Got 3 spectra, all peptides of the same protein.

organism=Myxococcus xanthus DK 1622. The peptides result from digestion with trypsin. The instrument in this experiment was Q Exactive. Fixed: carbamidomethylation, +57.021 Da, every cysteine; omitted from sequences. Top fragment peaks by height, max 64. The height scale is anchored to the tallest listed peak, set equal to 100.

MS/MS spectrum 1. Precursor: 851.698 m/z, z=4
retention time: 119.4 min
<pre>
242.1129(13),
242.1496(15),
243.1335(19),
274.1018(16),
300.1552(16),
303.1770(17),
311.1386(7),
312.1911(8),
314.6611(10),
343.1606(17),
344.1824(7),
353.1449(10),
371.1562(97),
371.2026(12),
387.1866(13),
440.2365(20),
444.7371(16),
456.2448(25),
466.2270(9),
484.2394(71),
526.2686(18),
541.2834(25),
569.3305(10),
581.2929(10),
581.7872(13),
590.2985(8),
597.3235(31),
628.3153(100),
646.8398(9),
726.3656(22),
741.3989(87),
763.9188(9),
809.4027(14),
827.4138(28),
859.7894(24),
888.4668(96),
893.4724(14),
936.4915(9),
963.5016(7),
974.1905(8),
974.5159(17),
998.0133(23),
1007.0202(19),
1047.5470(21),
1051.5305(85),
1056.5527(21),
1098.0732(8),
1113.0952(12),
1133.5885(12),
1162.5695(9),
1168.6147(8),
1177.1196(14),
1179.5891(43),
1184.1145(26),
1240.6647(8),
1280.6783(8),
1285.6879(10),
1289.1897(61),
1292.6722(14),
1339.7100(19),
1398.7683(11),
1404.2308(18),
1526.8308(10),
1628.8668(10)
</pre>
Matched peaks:
mz,ion
303.1770,y(3)
440.2365,y(4)
541.2834,y(5)
628.3153,y(6)
314.6611,y(6)++
741.3989,y(7)
371.2026,y(7)++
888.4668,y(8)
444.7371,y(8)++
1051.5305,y(9)
526.2686,y(9)++
1179.5891,y(10)
590.2985,y(10)++
1292.6722,y(11)
646.8398,y(11)++
1098.0732,y(19)++
1133.5885,y(20)++
1184.1145,y(21)++
1240.6647,y(22)++
1289.1897,y(23)++
859.7894,y(23)+++
1339.7100,y(24)++
893.4724,y(24)+++
1404.2308,y(25)++
936.4915,y(25)+++
242.1129,b(3)
371.1562,b(4)
484.2394,b(5)
597.3235,b(6)
726.3656,b(7)
827.4138,b(8)
963.5016,b(18)++
1007.0202,b(19)++
1056.5527,b(20)++
1113.0952,b(21)++
1177.1196,b(22)++
1162.5695,y(10)-NH3
581.2929,y(10)-H2O++
581.7872,y(10)-NH3++
1280.6783,y(23)-NH3++
353.1449,b(4)-H2O
466.2270,b(5)-H2O
809.4027,b(8)-H2O
998.0133,b(19)-H2O++
1047.5470,b(20)-H2O++
1168.6147,b(22)-NH3++
343.1606,a(4)
456.2448,a(5)
569.3305,a(6)
242.1496,internal-LQ
243.1335,internal-EI
274.1018,internal-SGE
300.1552,internal-GEI
311.1386,internal-YF
312.1911,internal-TPI
344.1824,internal-IET
387.1866,internal-SGEI
Plausible peptides:
1. PSGEIIETPITANFREGLSVLQYFISTHGAR, 99%

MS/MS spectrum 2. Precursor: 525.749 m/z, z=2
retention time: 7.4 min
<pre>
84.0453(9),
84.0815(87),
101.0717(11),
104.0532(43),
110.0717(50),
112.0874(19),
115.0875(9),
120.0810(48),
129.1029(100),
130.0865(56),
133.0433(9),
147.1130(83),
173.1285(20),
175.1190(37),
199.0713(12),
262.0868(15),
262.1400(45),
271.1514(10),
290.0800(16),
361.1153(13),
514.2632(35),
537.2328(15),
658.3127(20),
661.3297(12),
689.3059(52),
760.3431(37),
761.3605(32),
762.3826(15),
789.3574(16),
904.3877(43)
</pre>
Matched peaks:
mz,ion
147.1130,y(1)
262.1400,y(2)
537.2328,y(5)
514.2632,b(4)
658.3127,b(6)
789.3574,b(7)
904.3877,b(8)
129.1029,y(1)-H2O
130.0865,y(1)-NH3
761.3605,a(7)
84.0453,imm. E-H2O
84.0815,imm. K-NH3
104.0532,imm. M
112.0874,imm. R-NH3
Plausible peptides:
1. RIEN(deam)SGMDK, 99%

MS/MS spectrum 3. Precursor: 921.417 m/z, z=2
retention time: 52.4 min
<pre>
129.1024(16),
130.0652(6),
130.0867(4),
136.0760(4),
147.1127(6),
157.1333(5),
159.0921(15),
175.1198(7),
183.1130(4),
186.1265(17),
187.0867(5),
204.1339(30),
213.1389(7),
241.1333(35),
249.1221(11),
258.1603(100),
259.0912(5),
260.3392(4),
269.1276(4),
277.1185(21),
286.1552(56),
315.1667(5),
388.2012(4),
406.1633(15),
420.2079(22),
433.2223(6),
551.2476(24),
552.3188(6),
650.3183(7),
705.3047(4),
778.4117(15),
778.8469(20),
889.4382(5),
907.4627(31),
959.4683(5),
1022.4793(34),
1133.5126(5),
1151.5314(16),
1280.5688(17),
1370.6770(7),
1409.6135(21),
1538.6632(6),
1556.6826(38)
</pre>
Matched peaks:
mz,ion
147.1127,y(1)
204.1339,y(2)
420.2079,y(4)
551.2476,y(5)
650.3183,y(6)
778.4117,y(7)
907.4627,y(8)
1022.4793,y(9)
1151.5314,y(10)
1280.5688,y(11)
1409.6135,y(12)
705.3047,y(12)++
1556.6826,y(13)
778.8469,y(13)++
286.1552,b(2)
433.2223,b(3)
129.1024,y(1)-H2O
130.0867,y(1)-NH3
315.1667,y(3)-H2O
889.4382,y(8)-H2O
1133.5126,y(10)-H2O
1538.6632,y(13)-H2O
258.1603,a(2)
249.1221,internal-FE-CO
259.0912,internal-EE
277.1185,internal-FE
406.1633,internal-FEE
159.0921,imm. W
Plausible peptides:
1. WVFEEEN(deam)EKVMSEGK, 99%

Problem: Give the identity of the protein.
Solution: DNA-directed RNA polymerase subunit beta' (rpoC, Q1D7U2).

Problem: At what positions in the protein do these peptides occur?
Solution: PSGEIIETPITANFREGLSVLQYFISTHGAR (741-771), RIENSGMDK (862-870), WVFEEENEKVMSEGK (1274-1288).

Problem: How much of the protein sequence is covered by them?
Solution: The protein has 1403 residues and they cover 55 of them (4%).